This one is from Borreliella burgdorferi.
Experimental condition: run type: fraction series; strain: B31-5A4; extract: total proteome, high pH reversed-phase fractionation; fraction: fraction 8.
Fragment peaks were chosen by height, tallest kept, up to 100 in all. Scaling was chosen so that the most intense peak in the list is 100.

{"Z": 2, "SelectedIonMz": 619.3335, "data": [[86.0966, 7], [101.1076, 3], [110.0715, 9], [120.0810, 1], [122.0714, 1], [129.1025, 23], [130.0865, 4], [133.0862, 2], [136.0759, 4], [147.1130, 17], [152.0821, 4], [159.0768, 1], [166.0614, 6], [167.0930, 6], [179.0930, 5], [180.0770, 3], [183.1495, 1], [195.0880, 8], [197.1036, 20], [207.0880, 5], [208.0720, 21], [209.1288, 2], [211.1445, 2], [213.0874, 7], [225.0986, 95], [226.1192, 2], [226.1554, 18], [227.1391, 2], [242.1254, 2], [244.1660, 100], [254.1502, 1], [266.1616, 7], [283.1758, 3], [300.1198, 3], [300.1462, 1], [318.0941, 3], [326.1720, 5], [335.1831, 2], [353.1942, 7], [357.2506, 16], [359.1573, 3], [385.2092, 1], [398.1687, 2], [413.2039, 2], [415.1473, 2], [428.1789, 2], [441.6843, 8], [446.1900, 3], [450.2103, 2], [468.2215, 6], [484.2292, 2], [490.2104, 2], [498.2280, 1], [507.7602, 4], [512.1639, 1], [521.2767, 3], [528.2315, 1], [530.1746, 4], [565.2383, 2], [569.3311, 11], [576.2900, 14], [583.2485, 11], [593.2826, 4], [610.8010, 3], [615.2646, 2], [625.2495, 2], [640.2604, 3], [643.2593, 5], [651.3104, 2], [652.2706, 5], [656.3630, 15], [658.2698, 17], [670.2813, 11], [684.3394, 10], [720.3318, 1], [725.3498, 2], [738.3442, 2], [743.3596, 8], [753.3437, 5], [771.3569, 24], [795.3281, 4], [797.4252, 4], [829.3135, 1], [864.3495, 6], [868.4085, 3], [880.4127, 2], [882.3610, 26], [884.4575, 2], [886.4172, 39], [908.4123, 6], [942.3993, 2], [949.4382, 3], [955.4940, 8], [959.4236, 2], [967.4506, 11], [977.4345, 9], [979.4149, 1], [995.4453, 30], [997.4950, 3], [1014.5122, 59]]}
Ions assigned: none made
Sequence: no peptide assigned
Neutral mass: 1236.652 Da